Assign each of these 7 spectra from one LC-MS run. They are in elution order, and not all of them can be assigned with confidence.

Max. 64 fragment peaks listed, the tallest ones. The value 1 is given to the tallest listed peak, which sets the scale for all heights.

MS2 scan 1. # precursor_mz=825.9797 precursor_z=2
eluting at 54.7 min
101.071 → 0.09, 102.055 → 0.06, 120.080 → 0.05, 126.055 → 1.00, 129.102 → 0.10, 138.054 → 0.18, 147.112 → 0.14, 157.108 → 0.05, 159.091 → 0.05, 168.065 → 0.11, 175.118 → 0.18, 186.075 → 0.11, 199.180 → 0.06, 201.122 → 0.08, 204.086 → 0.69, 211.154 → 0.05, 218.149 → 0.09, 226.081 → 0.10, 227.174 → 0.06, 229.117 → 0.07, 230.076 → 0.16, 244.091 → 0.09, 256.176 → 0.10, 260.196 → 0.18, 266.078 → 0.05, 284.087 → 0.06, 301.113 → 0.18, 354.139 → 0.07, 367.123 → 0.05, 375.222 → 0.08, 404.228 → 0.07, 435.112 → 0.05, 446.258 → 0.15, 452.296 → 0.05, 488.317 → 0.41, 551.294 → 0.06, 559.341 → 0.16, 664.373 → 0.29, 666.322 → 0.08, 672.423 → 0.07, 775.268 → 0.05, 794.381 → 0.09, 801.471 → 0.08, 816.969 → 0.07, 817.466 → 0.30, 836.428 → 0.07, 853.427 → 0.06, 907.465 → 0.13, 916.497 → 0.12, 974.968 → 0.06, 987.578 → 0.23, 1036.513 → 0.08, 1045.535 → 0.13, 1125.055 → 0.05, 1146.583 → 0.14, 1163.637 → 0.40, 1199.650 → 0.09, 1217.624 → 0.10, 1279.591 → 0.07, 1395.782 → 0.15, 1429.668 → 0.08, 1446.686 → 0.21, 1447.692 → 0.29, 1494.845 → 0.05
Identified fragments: 175.118 is y1; 488.317 is y4; 801.471 is y7; 987.578 is y9; 1199.650 is y11; 1395.782 is y13; 1494.845 is y14; 256.176 is b2; 452.296 is b4; 664.373 is b6; 1163.637 is b11; 157.108 is y1-H2O; 816.969 is precursor-H2O++; 817.466 is precursor-NH3++
Possible peptides:
1) RVPVPDVSVVDLTVR: 99%
Modified residues: none
Measured neutral mass: 1649.945 Da
Cleavage: one end was not made by the enzyme

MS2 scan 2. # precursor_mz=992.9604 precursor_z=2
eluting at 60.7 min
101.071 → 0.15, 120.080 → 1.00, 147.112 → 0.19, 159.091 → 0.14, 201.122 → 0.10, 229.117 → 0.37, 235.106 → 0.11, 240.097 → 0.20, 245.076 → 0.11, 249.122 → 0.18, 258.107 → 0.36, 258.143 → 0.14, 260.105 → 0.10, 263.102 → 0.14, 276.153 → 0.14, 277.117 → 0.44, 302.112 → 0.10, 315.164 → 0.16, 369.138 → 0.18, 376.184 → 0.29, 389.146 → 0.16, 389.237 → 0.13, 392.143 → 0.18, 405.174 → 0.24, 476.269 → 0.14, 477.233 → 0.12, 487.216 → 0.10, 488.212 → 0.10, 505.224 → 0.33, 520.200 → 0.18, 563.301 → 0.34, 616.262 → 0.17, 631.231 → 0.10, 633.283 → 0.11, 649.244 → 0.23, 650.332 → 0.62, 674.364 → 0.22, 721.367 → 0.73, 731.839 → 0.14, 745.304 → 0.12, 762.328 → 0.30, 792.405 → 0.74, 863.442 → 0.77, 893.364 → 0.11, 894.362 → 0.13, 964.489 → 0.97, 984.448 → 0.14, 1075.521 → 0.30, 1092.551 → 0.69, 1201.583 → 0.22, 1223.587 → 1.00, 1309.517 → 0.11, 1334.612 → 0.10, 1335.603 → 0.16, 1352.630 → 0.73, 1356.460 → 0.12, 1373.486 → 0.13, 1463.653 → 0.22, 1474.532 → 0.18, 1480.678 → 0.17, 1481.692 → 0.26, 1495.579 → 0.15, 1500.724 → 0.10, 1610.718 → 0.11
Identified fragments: 147.112 is y1; 276.153 is y2; 389.237 is y3; 476.269 is y4; 563.301 is y5; 650.332 is y6; 721.367 is y7; 792.405 is y8; 863.442 is y9; 964.489 is y10; 1092.551 is y11; 1223.587 is y12; 1352.630 is y13; 1480.678 is y14; 229.117 is b2; 376.184 is b3; 505.224 is b4; 633.283 is b5; 762.328 is b6; 893.364 is b7; 258.143 is y2-H2O; 1075.521 is y11-NH3; 1334.612 is y13-H2O; 1463.653 is y14-NH3; 731.839 is y14-H2O++; 487.216 is b4-H2O; 616.262 is b5-NH3; 745.304 is b6-NH3; 201.122 is a2; 477.233 is a4; 984.448 is precursor-NH3++; 235.106 is int DF-CO; 240.097 is int EQ-H2O; 249.122 is int FE-CO; 258.107 is int EQ; 260.105 is int MQ; 263.102 is int DF; 277.117 is int FE; 315.164 is int TAAA; 389.146 is int QEM; 392.143 is int DFE; 405.174 is int FEQ; 520.200 is int DFEQ; 101.071 is immonium Q; 120.080 is immonium F; 894.362 is b7 isotope; 1481.692 is y14 isotope
Possible peptides:
1) LDFEQEMQTAAASSSLEK: 99%
Modified residues: none
Measured neutral mass: 1983.906 Da
Cleavage: one end was not made by the enzyme

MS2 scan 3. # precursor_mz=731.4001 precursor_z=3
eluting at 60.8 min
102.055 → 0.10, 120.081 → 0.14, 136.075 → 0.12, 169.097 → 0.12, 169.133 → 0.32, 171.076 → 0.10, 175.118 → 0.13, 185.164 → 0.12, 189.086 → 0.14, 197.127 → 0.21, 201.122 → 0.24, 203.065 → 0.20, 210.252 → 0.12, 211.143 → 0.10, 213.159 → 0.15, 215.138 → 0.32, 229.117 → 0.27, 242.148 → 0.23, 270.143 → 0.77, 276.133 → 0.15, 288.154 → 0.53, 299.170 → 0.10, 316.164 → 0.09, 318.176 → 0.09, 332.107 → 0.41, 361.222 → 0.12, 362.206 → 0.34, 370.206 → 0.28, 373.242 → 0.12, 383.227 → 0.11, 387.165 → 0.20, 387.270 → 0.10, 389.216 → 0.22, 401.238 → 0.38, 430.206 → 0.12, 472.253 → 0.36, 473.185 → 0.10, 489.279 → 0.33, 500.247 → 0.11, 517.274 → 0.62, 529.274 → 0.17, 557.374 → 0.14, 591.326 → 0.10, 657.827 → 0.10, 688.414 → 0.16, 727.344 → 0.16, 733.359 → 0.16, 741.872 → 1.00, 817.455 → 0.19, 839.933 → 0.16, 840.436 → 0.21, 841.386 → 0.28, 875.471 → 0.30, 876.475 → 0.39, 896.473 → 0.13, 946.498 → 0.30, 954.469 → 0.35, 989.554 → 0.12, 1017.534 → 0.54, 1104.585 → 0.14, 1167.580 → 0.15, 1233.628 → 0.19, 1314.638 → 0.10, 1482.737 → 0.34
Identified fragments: 318.176 is y3; 389.216 is y4; 727.344 is y8; 841.386 is y9; 954.469 is y10; 1167.580 is y12; 1314.638 is y13; 657.827 is y13++; 1482.737 is y15; 741.872 is y15++; 839.933 is y17++; 896.473 is y18++; 189.086 is b2; 288.154 is b3; 401.238 is b4; 733.359 is y15-NH3++; 171.076 is b2-H2O; 270.143 is b3-H2O; 383.227 is b4-H2O; 373.242 is a4; 316.164 is int PAF; 430.206 is int PAFN; 529.274 is int PAFNV; 120.081 is immonium F; 840.436 is y17++ isotope
Possible peptides:
1) STVILPVPAFNVINGGSHAGNK: 99%
Modified residues: none
Measured neutral mass: 2191.178 Da
Cleavage: one end was not made by the enzyme

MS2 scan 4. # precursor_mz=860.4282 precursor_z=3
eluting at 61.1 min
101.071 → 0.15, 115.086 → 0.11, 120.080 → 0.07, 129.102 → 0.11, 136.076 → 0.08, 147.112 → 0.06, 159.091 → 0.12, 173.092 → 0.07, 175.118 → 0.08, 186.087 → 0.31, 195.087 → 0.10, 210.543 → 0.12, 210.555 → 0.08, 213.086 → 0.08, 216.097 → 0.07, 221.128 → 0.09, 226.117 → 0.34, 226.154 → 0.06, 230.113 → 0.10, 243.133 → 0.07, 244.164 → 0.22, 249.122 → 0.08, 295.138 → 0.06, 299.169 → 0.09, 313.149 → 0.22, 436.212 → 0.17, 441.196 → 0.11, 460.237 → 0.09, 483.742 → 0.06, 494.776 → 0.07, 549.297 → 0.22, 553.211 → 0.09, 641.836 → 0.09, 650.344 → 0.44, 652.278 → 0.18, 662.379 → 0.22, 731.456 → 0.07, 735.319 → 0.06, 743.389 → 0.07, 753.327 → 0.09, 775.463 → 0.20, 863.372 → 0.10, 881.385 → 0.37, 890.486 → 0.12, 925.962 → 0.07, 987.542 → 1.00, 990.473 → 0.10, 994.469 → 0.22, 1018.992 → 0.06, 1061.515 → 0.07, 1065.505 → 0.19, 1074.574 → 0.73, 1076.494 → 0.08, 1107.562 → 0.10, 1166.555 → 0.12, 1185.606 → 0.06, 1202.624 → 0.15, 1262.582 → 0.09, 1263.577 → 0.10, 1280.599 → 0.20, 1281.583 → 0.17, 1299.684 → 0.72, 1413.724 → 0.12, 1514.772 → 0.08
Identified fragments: 175.118 is y1; 436.212 is y4; 549.297 is y5; 662.379 is y6; 775.463 is y7; 890.486 is y8; 987.542 is y9; 1074.574 is y10; 1202.624 is y11; 1299.684 is y12; 650.344 is y12++; 1413.724 is y13; 1514.772 is y14; 195.087 is b2; 553.211 is b5; 652.278 is b6; 753.327 is b7; 881.385 is b8; 441.196 is b8++; 994.469 is b9; 1065.505 is b10; 1166.555 is b11; 1280.599 is b12; 1185.606 is y11-NH3; 641.836 is y12-NH3++; 735.319 is b7-H2O; 863.372 is b8-H2O; 1262.582 is b12-H2O; 1263.577 is b12-NH3; 173.092 is int AT; 213.086 is int PD; 216.097 is int TN; 226.117 is int PQ; 230.113 is int TQ; 295.138 is int TNP-H2O; 313.149 is int TNP; 101.071 is immonium Q; 159.091 is immonium W
Possible peptides:
1) GHN(deam)GWVTQIATNPQSPDIILSSSR: 85%
Modified residues: deamidation on N3
Measured neutral mass: 2578.263 Da

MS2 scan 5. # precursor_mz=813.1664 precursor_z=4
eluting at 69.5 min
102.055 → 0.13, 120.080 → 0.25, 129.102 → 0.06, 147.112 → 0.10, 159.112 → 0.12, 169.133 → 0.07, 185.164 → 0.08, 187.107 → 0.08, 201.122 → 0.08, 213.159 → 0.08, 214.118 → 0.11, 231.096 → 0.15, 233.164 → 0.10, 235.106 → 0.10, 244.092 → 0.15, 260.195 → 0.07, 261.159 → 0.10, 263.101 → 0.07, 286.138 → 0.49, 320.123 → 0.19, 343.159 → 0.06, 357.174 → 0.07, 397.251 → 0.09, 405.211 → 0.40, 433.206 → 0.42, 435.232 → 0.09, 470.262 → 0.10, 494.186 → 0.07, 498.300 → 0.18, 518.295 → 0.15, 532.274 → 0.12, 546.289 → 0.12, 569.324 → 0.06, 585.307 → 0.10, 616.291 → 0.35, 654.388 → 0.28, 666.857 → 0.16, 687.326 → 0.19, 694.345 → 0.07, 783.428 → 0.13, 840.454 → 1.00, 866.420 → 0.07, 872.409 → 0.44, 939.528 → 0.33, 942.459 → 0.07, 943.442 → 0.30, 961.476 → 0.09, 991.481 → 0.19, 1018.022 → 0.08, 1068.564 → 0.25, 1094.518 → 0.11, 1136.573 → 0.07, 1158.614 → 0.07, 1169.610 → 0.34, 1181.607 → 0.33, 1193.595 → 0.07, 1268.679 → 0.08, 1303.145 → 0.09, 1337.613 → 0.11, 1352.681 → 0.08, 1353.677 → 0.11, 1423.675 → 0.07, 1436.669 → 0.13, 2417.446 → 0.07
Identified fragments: 147.112 is y1; 260.195 is y2; 397.251 is y3; 498.300 is y4; 654.388 is y6; 783.428 is y7; 840.454 is y8; 939.528 is y9; 470.262 is y9++; 1068.564 is y10; 1181.607 is y23++; 1303.145 is y25++; 1352.681 is y26++; 286.138 is b3; 433.206 is b4; 546.289 is b5; 129.102 is y1-H2O; 405.211 is a4; 518.295 is a5; 185.164 is int IV-CO; 201.122 is int VT; 213.159 is int IV; 214.118 is int VN; 231.096 is int E(me)S; 233.164 is int FI-CO; 235.106 is int DF-CO; 244.092 is int NE; 261.159 is int FI; 263.101 is int DF; 320.123 is int GDF; 343.159 is int VNE; 357.174 is int AEVG; 102.055 is immonium E; 120.080 is immonium F
Possible peptides:
1) IGDFIVNEPM(ox)VLGHE(me)SSGVVAEVGEGVTHLK: 15%
2) IGDFIVNEPMVLGH(ox)E(me)SSGVVAEVGEGVTHLK: 15%
These differ only in where the modification sits.
Measured neutral mass: 3248.636 Da

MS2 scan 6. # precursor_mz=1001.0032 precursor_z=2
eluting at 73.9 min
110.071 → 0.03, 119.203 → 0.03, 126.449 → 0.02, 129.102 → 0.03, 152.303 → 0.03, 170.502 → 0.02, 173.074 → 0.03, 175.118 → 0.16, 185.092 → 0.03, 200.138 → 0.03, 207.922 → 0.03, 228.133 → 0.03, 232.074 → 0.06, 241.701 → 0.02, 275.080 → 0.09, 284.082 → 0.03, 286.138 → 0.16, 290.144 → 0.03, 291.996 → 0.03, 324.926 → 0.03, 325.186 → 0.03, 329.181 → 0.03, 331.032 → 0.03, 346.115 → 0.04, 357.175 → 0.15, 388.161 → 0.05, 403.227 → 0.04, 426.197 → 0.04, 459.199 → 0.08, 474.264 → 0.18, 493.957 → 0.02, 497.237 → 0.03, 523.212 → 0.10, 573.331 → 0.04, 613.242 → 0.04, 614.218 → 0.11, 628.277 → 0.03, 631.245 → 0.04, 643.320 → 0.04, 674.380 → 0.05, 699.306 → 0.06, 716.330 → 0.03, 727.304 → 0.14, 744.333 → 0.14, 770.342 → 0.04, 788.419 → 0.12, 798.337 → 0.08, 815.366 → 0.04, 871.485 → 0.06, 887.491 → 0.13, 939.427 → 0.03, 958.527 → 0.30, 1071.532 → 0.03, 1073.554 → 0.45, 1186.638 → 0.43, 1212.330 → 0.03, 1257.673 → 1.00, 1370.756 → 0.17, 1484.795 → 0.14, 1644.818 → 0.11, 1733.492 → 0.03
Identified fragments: 175.118 is y1; 290.144 is y2; 403.227 is y3; 474.264 is y4; 573.331 is y5; 674.380 is y6; 788.419 is y7; 887.491 is y8; 958.527 is y9; 1073.554 is y10; 1186.638 is y11; 1257.673 is y12; 1370.756 is y13; 1484.795 is y14; 1644.818 is y15; 286.138 is b3; 357.175 is b4; 631.245 is b6; 744.333 is b7; 815.366 is b8; 613.242 is b6-H2O; 614.218 is b6-NH3; 727.304 is b7-NH3; 798.337 is b8-NH3; 329.181 is a4; 200.138 is int NI-CO; 228.133 is int NI; 232.074 is int AC(cam); 275.080 is int C(cam)N; 346.115 is int AC(cam)N; 388.161 is int C(cam)NI; 459.199 is int LAC(cam)N
Possible peptides:
1) GDLAC(cam)NIALDAVNTVALDR: 99%
Modified residues: carbamidomethylation on C5
Measured neutral mass: 1999.992 Da
Cleavage: one end was not made by the enzyme

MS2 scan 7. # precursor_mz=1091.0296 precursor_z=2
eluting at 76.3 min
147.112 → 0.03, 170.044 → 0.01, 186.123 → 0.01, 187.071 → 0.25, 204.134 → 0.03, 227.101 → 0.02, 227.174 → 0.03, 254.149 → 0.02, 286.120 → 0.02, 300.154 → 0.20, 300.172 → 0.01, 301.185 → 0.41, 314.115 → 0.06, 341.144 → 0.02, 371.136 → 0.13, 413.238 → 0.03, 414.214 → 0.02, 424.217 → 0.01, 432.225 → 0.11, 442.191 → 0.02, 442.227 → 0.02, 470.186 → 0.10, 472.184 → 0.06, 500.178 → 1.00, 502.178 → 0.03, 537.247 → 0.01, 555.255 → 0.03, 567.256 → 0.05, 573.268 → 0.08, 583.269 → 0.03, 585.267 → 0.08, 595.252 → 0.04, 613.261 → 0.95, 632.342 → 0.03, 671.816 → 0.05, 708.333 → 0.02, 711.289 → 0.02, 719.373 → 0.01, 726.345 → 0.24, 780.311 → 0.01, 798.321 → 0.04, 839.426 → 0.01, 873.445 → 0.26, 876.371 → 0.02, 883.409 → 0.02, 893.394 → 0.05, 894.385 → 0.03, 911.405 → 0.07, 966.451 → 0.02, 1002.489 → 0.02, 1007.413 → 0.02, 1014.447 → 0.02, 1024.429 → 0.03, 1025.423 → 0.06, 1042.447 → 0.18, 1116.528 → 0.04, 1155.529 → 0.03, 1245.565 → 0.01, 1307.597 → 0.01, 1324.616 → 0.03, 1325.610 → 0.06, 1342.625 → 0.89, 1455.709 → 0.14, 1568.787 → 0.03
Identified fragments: 147.112 is y1; 204.134 is y2; 301.185 is y3; 432.225 is y4; 632.342 is y6; 719.373 is y7; 873.445 is y9; 1002.489 is y10; 1116.528 is y11; 1245.565 is y12; 1342.625 is y13; 671.816 is y13++; 1455.709 is y14; 1568.787 is y15; 314.115 is b3; 371.136 is b4; 500.178 is b5; 613.261 is b6; 726.345 is b7; 839.426 is b8; 186.123 is y2-H2O; 414.214 is y4-H2O; 1324.616 is y13-H2O; 595.252 is b6-H2O; 708.333 is b7-H2O; 286.120 is a3; 472.184 is a5; 585.267 is a6; 187.071 is int GE; 227.101 is int PE; 227.174 is int LL; 300.154 is int LGE; 341.144 is int PEN; 413.238 is int LGEL; 442.227 is int PGSSI; 470.186 is int PENE; 573.268 is int PGSSIM
Possible peptides:
1) C(pyrocam)GLGELLLPENEPGSSIMPGK: 70%
Measured neutral mass: 2180.045 Da

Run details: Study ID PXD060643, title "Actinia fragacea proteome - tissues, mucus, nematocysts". The sample was prepared from Actinia fragacea. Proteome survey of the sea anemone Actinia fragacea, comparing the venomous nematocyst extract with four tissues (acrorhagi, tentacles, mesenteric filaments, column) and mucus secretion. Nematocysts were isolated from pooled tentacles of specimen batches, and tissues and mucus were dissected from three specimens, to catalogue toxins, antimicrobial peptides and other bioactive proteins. For digestion, trypsin was used. The instrument used was Q Exactive HF.